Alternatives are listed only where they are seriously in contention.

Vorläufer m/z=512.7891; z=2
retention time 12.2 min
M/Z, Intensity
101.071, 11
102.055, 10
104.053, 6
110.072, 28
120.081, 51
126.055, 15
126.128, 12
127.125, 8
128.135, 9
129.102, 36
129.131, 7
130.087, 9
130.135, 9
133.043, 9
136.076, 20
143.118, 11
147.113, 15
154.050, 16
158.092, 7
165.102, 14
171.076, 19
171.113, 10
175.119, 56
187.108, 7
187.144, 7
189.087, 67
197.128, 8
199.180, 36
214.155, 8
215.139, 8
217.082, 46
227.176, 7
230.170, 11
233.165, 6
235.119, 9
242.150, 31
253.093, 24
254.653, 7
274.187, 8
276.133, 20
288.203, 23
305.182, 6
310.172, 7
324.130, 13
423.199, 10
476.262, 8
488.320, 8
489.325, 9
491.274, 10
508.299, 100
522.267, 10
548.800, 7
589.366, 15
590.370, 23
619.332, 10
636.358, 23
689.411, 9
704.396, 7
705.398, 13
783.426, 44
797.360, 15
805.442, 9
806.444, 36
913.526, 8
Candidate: AGIFQPHVR
Match confidence: 99%
Competing matches: n/a
Elemental formula: C47H73N15O11
Intensity explained: 36%
Source protein: Nuclear pore complex protein Nup155 (NUP155, O75694)
Taxon: Homo sapiens
Precursor neutral mass: 1023.564 Da
Order not shown by the fragments: A1-I3, P6-H7
Annotated peaks: 101.071 is a2; 110.072 is imm(H); 120.081 is imm(F); 158.092 is y1-NH3; 175.119 is y1; 214.155 is a3; 242.150 is b3; 254.653 is y4++; 274.187 is y2; 310.172 is y5-NH3++; 491.274 is y4-NH3; 508.299 is y4; 619.332 is y5-NH3; 636.358 is y5; 783.426 is y6
Looks chimeric with: SETDTSLIR, charge 2, m/z 511.26; its peaks: 217.082 is b2; 288.203 is y2; 488.320 is y4; 589.366 is y5; 704.396 is y6; 805.442 is y7

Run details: Species: Homo sapiens. The study examines how the nascent RNA-binding protein RBM15 drives chromatin accessibility at NRF2 target genes in gastric and liver cancer cells. Proteins were immunoprecipitated from cancer cell lysates, separated by SDS-PAGE and identified by LC-MS/MS to find interaction partners such as WDR5. Recorded for this sample: extract: immunoprecipitate, in-gel digest. Digestion: trypsin. Note that the data were acquired on Q Exactive with HCD fragmentation.